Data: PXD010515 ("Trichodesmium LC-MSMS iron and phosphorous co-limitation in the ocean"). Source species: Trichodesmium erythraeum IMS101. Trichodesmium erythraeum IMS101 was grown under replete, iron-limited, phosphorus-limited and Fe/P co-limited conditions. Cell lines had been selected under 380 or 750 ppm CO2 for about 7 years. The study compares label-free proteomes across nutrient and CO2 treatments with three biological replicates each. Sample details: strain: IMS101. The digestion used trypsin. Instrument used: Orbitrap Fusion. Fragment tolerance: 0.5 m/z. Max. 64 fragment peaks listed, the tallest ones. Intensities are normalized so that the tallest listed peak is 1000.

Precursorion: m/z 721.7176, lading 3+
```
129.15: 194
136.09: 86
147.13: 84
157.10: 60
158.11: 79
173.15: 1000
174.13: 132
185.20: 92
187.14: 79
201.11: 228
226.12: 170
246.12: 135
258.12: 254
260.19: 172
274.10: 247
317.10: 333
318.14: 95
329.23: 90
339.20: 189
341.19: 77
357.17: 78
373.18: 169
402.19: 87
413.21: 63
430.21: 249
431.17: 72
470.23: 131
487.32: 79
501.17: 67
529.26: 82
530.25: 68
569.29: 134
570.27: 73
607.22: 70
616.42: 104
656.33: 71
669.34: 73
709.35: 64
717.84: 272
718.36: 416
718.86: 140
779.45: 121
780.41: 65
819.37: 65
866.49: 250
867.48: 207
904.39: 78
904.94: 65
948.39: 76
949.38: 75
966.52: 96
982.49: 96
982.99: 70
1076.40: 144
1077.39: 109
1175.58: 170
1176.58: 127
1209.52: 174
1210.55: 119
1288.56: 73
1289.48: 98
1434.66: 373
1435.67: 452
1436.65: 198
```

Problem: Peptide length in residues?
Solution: Number of residues: 19.

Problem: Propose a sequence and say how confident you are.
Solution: SIGVC(+57.02)LVPKDEVSYEQVLK
Certainty: firm
Competing matches: none found

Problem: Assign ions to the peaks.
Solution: 173.15 a2 | 718.36 y12^2 | 1434.66 y12 | 258.12 b3 | 866.49 y7 | 201.11 b2 | 129.15 y1-H2O | 339.20 b4-H2O | 1209.52 y10 | 260.19 y2 | 470.23 y4-NH3 | 779.45 y6 | 1210.55 y10+i | 616.42 y5 | 982.49 y17^2 | 329.23 a4 | 136.09 imm(Y) | 147.13 y1 | 487.32 y4 | 357.17 b4 | 341.19 y3-H2O | 669.34 y11^2 | 780.41 y6+i

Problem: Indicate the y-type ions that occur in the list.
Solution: y1, y2, y4, y5, y6, y7, y10, y11, y12 and y17.

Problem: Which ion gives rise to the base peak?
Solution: The signal at m/z 173.15 is annotated a2: the first 2 residues (SI), charge 1+, minus CO.

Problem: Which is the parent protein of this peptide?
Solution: DUF1868 domain-containing protein (Tery_0211, Q119X4), residues 140 to 158.

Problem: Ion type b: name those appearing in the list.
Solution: b2, b3 and b4.